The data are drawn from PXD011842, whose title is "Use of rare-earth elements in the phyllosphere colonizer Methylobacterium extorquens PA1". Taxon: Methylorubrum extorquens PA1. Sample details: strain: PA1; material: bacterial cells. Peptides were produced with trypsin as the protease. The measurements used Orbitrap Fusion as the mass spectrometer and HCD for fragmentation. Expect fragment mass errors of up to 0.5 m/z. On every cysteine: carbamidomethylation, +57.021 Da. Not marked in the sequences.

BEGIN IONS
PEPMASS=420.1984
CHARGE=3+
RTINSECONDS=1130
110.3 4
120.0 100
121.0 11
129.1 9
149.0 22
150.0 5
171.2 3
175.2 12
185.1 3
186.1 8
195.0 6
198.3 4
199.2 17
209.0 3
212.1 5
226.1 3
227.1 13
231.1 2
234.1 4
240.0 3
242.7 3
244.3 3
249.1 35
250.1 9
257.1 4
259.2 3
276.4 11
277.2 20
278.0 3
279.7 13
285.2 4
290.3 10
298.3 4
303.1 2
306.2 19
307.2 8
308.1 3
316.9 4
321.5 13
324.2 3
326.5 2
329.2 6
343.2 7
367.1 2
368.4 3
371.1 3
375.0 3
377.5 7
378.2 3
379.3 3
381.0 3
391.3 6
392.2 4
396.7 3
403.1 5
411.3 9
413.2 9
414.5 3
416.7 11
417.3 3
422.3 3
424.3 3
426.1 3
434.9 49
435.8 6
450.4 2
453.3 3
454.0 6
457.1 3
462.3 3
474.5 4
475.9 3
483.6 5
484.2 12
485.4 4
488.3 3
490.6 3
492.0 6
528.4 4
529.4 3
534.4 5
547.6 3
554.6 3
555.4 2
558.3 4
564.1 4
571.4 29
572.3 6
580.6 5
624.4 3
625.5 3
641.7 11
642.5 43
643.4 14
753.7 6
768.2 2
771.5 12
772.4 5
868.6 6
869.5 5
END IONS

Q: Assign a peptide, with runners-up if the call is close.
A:
1) FENPEASAHTR: confident, 99%

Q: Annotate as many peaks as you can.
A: 175.2 is y1; 276.4 is y2; 413.2 is y3; 484.2 is y4; 571.4 is y5; 642.5 is y6; 771.5 is y7; 868.6 is y8; 434.9 is y8++; 290.3 is y8+++; 277.2 is b2; 391.3 is b3; 488.3 is b4; 249.1 is a2; 120.0 is Imm-F; 485.4 is y4 M+1; 572.3 is y5 M+1; 643.4 is y6 M+1; 772.4 is y7 M+1

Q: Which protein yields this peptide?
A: Xanthine dehydrogenase family protein molybdopterin-binding subunit (KEC54_26000, A0AAX3WDQ1), residues 535 to 545 (not unique: other genes encoding it, 2).

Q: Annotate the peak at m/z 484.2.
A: That peak, m/z 484.2, is y4: the last 4 residues (AHTR), charge 1+.